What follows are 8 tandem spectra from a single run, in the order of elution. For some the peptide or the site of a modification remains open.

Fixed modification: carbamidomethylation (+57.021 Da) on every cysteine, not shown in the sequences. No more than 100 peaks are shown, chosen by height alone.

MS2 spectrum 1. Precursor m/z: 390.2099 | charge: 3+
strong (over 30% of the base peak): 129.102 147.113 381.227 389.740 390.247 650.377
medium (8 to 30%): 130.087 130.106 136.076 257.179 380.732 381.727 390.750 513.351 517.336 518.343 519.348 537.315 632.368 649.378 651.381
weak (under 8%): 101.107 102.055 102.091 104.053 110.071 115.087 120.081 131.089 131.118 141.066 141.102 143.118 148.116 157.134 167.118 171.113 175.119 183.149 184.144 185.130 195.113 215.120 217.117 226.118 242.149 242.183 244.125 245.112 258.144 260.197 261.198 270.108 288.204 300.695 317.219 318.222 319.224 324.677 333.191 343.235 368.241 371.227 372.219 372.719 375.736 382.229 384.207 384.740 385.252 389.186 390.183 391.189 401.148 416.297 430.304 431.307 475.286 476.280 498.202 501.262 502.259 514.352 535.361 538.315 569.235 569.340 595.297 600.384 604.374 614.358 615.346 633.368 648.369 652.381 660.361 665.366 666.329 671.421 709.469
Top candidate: GT[Dehydrated]EMPASPIRK (confidence 50%); alternatively GTE[Dehydrated]MPASPIRK (confidence 30%); alternatively something else (confidence 20%)
The peaks do not settle the modification site.
Ion assignments for the leading candidate:
| m/z | ion |
|---|---|
| 147.113 | y1 |
| 416.297 | y3 |
| 513.351 | y4 |
| 257.179 | y4^2 |
| 600.384 | y5 |
| 300.695 | y5^2 |
| 671.421 | y6 |
| 384.740 | y7^2 |
| 141.066 | b2 |
| 270.108 | b3 |
| 401.148 | b4 |
| 498.202 | b5 |
| 569.235 | b6 |
| 129.102 | y1-H2O |
| 130.087 | y1-NH3 |
| 375.736 | y7-H2O^2 |
| 384.207 | prec-H2O^3 |
| 101.107 | imm. K |
| 102.055 | imm. E |
| 104.053 | imm. M |
| 130.106 | y1-H2O M+1 |
| 131.089 | y1-NH3 M+1 |
| 148.116 | y1 M+1 |
| 514.352 | y4 M+1 |

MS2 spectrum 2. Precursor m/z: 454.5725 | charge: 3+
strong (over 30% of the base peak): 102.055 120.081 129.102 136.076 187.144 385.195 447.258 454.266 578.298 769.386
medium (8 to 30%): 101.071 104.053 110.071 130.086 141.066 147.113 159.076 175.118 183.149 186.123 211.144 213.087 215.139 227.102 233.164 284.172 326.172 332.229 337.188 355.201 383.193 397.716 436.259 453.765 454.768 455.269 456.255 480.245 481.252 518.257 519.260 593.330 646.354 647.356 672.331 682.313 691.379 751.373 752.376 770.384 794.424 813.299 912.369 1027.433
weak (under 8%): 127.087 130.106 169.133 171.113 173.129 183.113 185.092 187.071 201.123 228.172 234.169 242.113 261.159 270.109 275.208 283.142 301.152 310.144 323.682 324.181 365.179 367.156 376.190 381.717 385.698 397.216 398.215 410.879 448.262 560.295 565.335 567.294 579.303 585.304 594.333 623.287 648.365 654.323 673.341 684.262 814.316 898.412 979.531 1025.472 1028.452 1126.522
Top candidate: LGT[Dehydrated]EPLPSETAHK (confidence 50%); alternatively LGTE[Dehydrated]PLPSETAHK (confidence 40%)
The peaks do not settle the modification site.
Ion assignments for the leading candidate:
| m/z | ion |
|---|---|
| 147.113 | y1 |
| 284.172 | y2 |
| 456.255 | y4 |
| 585.304 | y5 |
| 672.331 | y6 |
| 769.386 | y7 |
| 385.195 | y7^2 |
| 979.531 | y9 |
| 171.113 | b2 |
| 383.193 | b4 |
| 480.245 | b5 |
| 593.330 | b6 |
| 129.102 | y1-H2O |
| 130.086 | y1-NH3 |
| 567.294 | y5-H2O |
| 654.323 | y6-H2O |
| 751.373 | y7-H2O |
| 376.190 | y7-H2O^2 |
| 365.179 | b4-H2O |
| 355.201 | a4 |
| 565.335 | a6 |
| 270.109 | int GT[Dehydrated]E |
| 102.055 | imm. E |
| 110.071 | imm. H |
| 130.106 | y1-H2O M+1 |
| 385.698 | y7^2 M+1 |
| 481.252 | b5 M+1 |
| 594.333 | b6 M+1 |
| 752.376 | y7-H2O M+1 |
| 770.384 | y7 M+1 |

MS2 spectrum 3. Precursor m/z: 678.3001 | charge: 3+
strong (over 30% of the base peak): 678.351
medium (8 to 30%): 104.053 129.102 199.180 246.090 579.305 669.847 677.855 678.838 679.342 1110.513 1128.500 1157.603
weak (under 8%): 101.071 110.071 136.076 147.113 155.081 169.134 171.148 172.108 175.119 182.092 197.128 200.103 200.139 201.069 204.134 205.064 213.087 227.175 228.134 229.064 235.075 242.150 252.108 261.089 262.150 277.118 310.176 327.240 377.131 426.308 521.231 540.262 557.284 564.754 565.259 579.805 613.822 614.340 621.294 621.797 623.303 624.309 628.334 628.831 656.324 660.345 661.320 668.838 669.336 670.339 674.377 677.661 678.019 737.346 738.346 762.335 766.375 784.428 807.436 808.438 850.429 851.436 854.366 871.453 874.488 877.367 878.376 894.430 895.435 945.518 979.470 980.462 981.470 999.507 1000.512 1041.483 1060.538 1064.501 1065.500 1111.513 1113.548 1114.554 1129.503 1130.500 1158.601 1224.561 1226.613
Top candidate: AAYEQYQMAVDGAQSEDR isolated at M+1 (confidence 55%); alternatively something else (confidence 45%)
Ion assignments:
| m/z | ion |
|---|---|
| 175.119 | y1 |
| 762.335 | y7 |
| 877.367 | y8 |
| 854.366 | b7 |
| 101.071 | imm. Q |
| 104.053 | imm. M |
| 136.076 | imm. Y |
| 878.376 | y8 M+1 |

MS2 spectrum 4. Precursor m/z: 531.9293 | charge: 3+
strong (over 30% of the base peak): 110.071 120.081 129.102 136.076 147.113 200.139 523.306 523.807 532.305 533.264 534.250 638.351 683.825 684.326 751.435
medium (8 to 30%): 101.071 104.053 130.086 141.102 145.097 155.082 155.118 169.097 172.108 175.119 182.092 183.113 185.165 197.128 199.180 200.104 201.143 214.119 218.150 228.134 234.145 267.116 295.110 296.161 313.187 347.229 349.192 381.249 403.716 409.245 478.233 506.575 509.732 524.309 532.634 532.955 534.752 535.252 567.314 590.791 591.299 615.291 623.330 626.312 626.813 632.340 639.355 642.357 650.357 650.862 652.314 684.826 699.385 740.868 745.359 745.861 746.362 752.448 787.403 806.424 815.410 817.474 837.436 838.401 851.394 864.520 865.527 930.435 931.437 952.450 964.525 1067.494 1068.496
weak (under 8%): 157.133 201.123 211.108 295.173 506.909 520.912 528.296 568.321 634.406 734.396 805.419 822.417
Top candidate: NLDAIHDTVHEMAK (confidence 99%)
Mods: none | Calculated mass: 1592.7617 Da | Error: +2.7 ppm | Explained intensity: 37%
Ion assignments:
| m/z | ion |
|---|---|
| 147.113 | y1 |
| 218.150 | y2 |
| 349.192 | y3 |
| 478.233 | y4 |
| 615.291 | y5 |
| 815.410 | y7 |
| 930.435 | y8 |
| 1067.494 | y9 |
| 534.250 | y9^2 |
| 590.791 | y10^2 |
| 626.312 | y11^2 |
| 683.825 | y12^2 |
| 228.134 | b2 |
| 129.102 | y1-H2O |
| 130.086 | y1-NH3 |
| 201.123 | y2-NH3 |
| 211.108 | b2-NH3 |
| 200.139 | a2 |
| 104.053 | imm. M |
| 110.071 | imm. H |
| 201.143 | a2 M+1 |
| 534.752 | y9^2 M+1 |
| 535.252 | y9^2 M+2 |
| 626.813 | y11^2 M+1 |
| 684.326 | y12^2 M+1 |
| 684.826 | y12^2 M+2 |
| 931.437 | y8 M+1 |
| 1068.496 | y9 M+1 |

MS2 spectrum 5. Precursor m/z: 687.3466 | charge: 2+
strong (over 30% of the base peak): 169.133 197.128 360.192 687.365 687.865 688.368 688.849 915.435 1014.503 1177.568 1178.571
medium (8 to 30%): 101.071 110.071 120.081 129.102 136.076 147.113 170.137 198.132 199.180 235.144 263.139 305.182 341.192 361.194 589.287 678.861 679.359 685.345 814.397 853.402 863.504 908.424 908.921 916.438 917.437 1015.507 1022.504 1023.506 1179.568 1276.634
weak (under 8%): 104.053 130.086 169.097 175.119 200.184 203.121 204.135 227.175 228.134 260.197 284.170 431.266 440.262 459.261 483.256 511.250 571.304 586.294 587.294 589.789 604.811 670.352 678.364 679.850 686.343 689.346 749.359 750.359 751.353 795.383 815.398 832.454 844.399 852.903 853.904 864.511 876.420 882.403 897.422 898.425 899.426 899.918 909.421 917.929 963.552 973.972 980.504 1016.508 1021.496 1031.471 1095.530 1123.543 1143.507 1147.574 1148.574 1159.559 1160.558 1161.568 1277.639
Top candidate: PVYVTENMVGHK (confidence 99%)
Mods: none | Calculated mass: 1372.6809 Da | Error: -1.7 ppm | Explained intensity: 55%
Ion assignments:
| m/z | ion |
|---|---|
| 147.113 | y1 |
| 284.170 | y2 |
| 341.192 | y3 |
| 440.262 | y4 |
| 571.304 | y5 |
| 685.345 | y6 |
| 915.435 | y8 |
| 1014.503 | y9 |
| 1177.568 | y10 |
| 589.287 | y10^2 |
| 1276.634 | y11 |
| 197.128 | b2 |
| 360.192 | b3 |
| 459.261 | b4 |
| 129.102 | y1-H2O |
| 130.086 | y1-NH3 |
| 897.422 | y8-H2O |
| 1159.559 | y10-H2O |
| 169.133 | a2 |
| 431.266 | a4 |
| 235.144 | int VY-CO |
| 263.139 | int VY |
| 104.053 | imm. M |
| 110.071 | imm. H |
| 136.076 | imm. Y |
| 170.137 | a2 M+1 |
| 198.132 | b2 M+1 |
| 361.194 | b3 M+1 |
| 589.789 | y10^2 M+1 |
| 686.343 | y6 M+1 |
| 898.425 | y8-H2O M+1 |
| 916.438 | y8 M+1 |
| 917.437 | y8 M+2 |
| 1015.507 | y9 M+1 |
| 1016.508 | y9 M+2 |
| 1160.558 | y10-H2O M+1 |
| 1161.568 | y10-H2O M+2 |
| 1178.571 | y10 M+1 |
| 1179.568 | y10 M+2 |
| 1277.639 | y11 M+1 |

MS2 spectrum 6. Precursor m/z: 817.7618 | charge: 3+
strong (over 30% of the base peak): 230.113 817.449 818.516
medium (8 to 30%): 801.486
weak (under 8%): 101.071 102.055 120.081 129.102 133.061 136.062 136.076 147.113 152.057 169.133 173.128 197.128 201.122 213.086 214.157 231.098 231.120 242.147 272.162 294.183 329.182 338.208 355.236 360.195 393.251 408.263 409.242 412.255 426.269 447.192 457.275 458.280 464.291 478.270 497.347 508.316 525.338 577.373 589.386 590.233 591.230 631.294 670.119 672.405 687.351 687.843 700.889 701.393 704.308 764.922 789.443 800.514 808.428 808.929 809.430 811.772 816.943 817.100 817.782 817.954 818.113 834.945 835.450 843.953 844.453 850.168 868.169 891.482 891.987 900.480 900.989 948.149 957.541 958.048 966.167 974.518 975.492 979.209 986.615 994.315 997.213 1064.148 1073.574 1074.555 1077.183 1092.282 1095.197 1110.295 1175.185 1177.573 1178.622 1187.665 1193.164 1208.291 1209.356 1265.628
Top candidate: KHLPIPQSEIDAAQGTLIQNNY isolated at M+1 (confidence 45%); alternatively something else (confidence 55%)
Ion assignments:
| m/z | ion |
|---|---|
| 589.386 | b5 |
| 700.889 | b13^2 |
| 764.922 | b14^2 |
| 843.953 | b16^2 |
| 900.480 | b17^2 |
| 834.945 | b16-H2O^2 |
| 891.482 | b17-H2O^2 |
| 811.772 | prec-NH3^3 |
| 101.071 | imm. Q |
| 102.055 | imm. E |
| 136.076 | imm. Y |
| 701.393 | b13^2 M+1 |
| 835.450 | b16-H2O^2 M+1 |
| 844.453 | b16^2 M+1 |
| 891.987 | b17-H2O^2 M+1 |
| 900.989 | b17^2 M+1 |

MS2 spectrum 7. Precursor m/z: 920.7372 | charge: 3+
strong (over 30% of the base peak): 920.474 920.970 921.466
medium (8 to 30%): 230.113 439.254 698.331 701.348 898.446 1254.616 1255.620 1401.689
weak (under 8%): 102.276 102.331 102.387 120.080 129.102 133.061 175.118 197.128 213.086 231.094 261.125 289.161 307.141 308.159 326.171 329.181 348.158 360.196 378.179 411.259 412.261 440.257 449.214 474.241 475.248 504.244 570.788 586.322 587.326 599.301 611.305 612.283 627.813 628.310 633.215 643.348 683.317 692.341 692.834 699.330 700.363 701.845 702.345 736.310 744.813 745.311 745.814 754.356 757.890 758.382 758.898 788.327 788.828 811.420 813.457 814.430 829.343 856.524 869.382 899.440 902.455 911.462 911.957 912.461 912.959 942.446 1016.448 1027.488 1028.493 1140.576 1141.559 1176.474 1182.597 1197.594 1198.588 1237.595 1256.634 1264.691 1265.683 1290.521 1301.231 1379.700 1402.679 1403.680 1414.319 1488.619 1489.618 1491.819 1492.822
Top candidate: N[Deamidated]GESPM[Oxidation]PVIAATSPTNCFDAAYAACK (confidence 90%)
Mods: deamidation on N1 and oxidation on M6 | Calculated mass: 2759.1877 Da | Error: +0.7 ppm | Explained intensity: 7%
Ion assignments:
| m/z | ion |
|---|---|
| 307.141 | y2 |
| 378.179 | y3 |
| 449.214 | y4 |
| 612.283 | y5 |
| 683.317 | y6 |
| 754.356 | y7 |
| 869.382 | y8 |
| 1016.448 | y9 |
| 1176.474 | y10 |
| 1290.521 | y11 |
| 1488.619 | y13 |
| 744.813 | y13^2 |
| 788.327 | y14^2 |
| 633.215 | b6 |
| 829.343 | b8 |
| 129.102 | y1-H2O |
| 736.310 | y13-NH3^2 |
| 120.080 | imm. F |
| 745.311 | y13^2 M+1 |
| 745.814 | y13^2 M+2 |
| 788.828 | y14^2 M+1 |
| 1489.618 | y13 M+1 |

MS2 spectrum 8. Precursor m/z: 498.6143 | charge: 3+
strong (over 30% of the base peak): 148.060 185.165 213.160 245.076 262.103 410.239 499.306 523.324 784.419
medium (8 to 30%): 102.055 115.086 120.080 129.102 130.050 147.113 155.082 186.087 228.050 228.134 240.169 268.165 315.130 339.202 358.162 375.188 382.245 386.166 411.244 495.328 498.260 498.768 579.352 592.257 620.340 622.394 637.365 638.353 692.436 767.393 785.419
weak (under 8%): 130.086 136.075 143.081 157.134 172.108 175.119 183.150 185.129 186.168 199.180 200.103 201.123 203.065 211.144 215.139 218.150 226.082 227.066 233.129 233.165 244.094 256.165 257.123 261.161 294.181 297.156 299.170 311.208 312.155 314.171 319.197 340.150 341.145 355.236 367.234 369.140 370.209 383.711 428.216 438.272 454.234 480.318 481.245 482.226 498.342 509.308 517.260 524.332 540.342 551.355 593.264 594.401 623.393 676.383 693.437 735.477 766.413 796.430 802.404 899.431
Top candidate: AANAEIPIIFLTAK + a sodium ion in place of a proton (+21.982 Da) (site open) (confidence 40%); alternatively something else (confidence 60%)
Ion assignments:
| m/z | ion |
|---|---|
| 147.113 | y1 |
| 218.150 | y2 |
| 319.197 | y3 |
| 579.352 | y5 |
| 692.436 | y6 |
| 676.383 | y12^2 |
| 143.081 | b2 |
| 257.123 | b3 |
| 802.404 | b8 |
| 129.102 | y1-H2O |
| 130.086 | y1-NH3 |
| 201.123 | y2-NH3 |
| 115.086 | a2 |
| 120.080 | imm. F |
| 693.437 | y6 M+1 |

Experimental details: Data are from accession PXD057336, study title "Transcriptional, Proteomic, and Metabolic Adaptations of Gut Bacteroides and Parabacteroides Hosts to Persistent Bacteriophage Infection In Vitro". Proteins were cut into peptides with trypsin. Acquired on Orbitrap Exploris 480 with HCD.